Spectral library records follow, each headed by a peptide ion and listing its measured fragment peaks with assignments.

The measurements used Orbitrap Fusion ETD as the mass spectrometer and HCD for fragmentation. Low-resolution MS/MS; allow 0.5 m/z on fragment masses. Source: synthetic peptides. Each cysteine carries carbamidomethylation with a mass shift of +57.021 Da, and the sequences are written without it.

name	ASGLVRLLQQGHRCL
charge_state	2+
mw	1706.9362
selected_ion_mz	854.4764
m/e        abundance  annotation
================================
178.21     7
242.15     15
271.14     7
272.12     6
285.19     8
313.19     15
329.19     79         b4
356.23     8
384.22     11
400.18     8          a5
444.22     19
468.24     9
471.22     7
495.26     9
497.31     6
513.27     22
514.28     7
515.26     12
556.31     6          a6
566.29     8          b6-H2O
568.34     6          y4-NH3
584.30     40         b6
585.31     13         y4
586.30     17
626.35     14
640.37     6
642.33     14         y5
643.32     75
644.32     10
652.36     9
655.34     6
669.39     8
679.38     6          b7-H2O
697.39     49         b7
698.40     10         b7 13C
739.43     8
755.42     9
756.40     40
757.40     9
768.42     18
810.47     21         b8
826.46     15
827.44     69
828.44     13
839.47     11
845.46     6          precursor-H2O 2+
881.51     20         y7-NH3
882.51     7          y7-NH3 13C
897.49     25
898.48     100        y7
899.48     22         y7 13C
952.54     17
1010.58    14
1011.56    74         y8
1012.56    18         y8 13C
1123.65    10         b11
1124.64    40         y9
1125.64    11         y9 13C
1194.69    7
1195.68    32
1196.69    12
1324.72    19
1325.73    8
1395.77    13
ID confidence: 0.90